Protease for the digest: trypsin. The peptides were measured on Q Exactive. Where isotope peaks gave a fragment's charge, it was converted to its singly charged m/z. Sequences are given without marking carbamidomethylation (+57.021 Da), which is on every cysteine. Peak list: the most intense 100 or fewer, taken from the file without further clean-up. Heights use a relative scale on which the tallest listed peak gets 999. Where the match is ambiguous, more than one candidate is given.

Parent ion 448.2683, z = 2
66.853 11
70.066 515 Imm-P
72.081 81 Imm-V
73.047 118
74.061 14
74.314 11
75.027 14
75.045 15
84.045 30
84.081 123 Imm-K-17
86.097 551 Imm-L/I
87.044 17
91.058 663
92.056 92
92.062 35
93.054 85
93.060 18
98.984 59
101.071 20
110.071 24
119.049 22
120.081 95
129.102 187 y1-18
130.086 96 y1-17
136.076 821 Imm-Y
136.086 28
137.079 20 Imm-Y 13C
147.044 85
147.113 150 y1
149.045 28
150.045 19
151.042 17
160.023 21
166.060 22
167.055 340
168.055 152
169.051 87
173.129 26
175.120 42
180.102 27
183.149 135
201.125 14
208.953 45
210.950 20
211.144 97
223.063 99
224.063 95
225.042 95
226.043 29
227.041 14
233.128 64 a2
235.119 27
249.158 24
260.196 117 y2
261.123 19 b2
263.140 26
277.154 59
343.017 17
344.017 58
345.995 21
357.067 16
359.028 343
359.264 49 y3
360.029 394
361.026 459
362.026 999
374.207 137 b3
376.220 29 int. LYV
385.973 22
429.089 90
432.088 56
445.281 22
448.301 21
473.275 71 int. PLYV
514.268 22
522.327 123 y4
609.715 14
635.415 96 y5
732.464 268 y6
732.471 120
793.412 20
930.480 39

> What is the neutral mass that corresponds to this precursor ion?
A neutral mass of 894.522 Da follows from (m/z − 1.00728) × 2.

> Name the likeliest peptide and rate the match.
YPLYVLK [0.99]

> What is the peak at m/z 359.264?
m/z 359.264 is due to y3, that is, the last 3 residues (VLK), charge 1+.

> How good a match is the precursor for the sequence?
Calculated m/z: 448.2680; error: +0.6 ppm.

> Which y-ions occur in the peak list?
y1, y2, y3, y4, y5 and y6.